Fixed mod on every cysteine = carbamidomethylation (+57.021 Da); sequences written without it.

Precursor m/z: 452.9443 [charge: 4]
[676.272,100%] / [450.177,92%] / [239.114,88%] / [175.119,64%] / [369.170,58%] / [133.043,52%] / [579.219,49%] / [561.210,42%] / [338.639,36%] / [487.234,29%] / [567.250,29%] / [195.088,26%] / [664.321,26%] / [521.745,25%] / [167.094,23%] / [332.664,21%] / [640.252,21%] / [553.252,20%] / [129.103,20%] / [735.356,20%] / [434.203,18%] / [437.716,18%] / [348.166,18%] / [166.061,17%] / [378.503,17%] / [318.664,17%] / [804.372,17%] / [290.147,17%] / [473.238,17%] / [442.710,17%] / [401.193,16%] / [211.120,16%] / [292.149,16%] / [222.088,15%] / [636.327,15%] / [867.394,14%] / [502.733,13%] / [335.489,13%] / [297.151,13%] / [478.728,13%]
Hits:
* THSGERPHACPECDR (prob. 99%)
Calculated mass: 1807.7478 Da; Precursor mass error: +0.1 ppm; Backbone bonds with an ion: 7 of 14; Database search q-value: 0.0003; Order not fixed by the main ion series: T1-H2, S3-A9
Annotated peaks: 676.272 -> y5, 450.177 -> y3, 239.114 -> b2, 175.119 -> y1, 133.043 -> imm C(cam), 579.219 -> y4, 561.210 -> y4-H2O, 338.639 -> y5^2, 487.234 -> b9^2, 567.250 -> b10^2, 378.503 -> b10^3, 290.147 -> y2, 442.710 -> b8-H2O^2, 211.120 -> a2

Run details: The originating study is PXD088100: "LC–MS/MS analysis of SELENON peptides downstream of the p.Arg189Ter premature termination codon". The material is from Homo sapiens. Proteolysis was carried out with trypsin. Note that the data were acquired on Q Exactive with HCD fragmentation.